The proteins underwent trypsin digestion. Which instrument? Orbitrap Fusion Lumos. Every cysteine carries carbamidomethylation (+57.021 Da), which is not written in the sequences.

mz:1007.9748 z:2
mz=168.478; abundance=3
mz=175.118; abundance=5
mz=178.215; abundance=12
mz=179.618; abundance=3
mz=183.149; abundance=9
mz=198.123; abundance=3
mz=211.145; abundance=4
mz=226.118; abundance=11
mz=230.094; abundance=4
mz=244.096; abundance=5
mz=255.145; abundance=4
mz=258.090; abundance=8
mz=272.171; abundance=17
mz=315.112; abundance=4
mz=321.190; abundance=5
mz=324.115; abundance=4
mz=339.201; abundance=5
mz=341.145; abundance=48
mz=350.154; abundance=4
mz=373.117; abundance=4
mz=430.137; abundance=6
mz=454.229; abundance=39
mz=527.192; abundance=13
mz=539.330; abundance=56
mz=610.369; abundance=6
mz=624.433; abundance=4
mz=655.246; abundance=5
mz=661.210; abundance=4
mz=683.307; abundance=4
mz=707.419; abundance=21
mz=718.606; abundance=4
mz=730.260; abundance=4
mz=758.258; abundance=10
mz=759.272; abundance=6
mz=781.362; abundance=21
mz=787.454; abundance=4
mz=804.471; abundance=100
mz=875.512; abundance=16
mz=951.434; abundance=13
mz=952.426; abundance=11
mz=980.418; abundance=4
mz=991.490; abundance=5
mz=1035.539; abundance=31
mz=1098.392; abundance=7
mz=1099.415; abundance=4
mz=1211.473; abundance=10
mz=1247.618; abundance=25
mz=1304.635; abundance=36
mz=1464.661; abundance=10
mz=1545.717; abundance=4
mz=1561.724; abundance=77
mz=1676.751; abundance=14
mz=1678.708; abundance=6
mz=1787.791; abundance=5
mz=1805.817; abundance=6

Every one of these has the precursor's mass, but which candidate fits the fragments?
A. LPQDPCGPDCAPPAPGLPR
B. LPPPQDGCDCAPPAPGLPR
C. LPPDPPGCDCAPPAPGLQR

Best fit: A
For the b and y ions, the match counts are 20 for A, 12 for B and 3 for C.

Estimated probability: 99%
Assignments: y8 804.471; y15 1561.724; y5 539.330; int. PQD 341.145; b4 454.229; y13 1304.635; y10 1035.539; y12 1247.618; y15 2+ 781.362; y7 707.419; y2 272.171; y9 875.512; y16 1676.751; int. PCGPD 527.192; y18 2+ 951.434; int. PQ 226.118; y14 1464.661; b11 1211.473; a2 183.149; int. PC 258.090; int. DPCG 430.137; y6 610.369; y17-NH3 1787.791; int. PQDPCG 655.246; b3 339.201; y1 175.118; b3-H2O 321.190; b9 980.418; int. DPC 373.117; int. PC-CO 230.094; b2 211.145; y8-NH3 787.454; y2-NH3 255.145; int. PCG 315.112; int. PQ-CO 198.123